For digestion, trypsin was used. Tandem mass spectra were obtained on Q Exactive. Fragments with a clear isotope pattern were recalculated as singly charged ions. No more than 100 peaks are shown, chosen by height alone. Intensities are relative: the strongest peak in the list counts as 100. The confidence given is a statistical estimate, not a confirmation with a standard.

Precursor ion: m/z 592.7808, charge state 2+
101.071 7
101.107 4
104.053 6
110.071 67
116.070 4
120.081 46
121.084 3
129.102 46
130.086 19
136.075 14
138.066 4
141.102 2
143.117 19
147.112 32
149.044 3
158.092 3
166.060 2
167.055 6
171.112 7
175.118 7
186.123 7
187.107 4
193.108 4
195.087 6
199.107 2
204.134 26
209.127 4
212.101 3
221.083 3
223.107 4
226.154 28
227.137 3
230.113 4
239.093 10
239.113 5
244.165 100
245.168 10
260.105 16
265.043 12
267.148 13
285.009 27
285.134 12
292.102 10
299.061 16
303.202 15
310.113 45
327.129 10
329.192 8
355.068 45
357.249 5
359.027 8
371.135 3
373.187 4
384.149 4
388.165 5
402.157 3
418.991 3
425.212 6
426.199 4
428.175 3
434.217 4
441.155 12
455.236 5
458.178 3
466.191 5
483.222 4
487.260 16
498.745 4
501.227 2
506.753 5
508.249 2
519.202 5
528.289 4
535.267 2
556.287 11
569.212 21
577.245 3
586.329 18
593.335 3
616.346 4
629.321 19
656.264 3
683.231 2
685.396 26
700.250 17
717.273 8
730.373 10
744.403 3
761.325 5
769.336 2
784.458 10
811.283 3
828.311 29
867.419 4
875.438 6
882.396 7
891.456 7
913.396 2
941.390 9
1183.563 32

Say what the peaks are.
101.071 immonium Q, 101.107 immonium K, 104.053 immonium M, 110.071 immonium H, 129.102 y(1)-H2O, 130.086 y(1)-NH3, 147.112 y(1), 226.154 y(2)-H2O, 227.137 y(2)-NH3, 244.165 y(2), 245.168 y(2) iso1, 292.102 b(3)-H2O, 310.113 b(3), 357.249 y(3), 373.187 int MQI, 388.165 int QMQ, 441.155 b(4), 506.753 y(8)^2+, 519.202 int MQMQ, 535.267 y(9)^2+, 569.212 b(5), 616.346 y(5), 683.231 b(6)-NH3, 700.250 b(6), 744.403 y(6), 811.283 b(7)-NH3, 828.311 b(7), 875.438 y(7), 913.396 a(8), 941.390 b(8)

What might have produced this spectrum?
DGHMQMQIPK
Match confidence: 99%
Other possibilities: none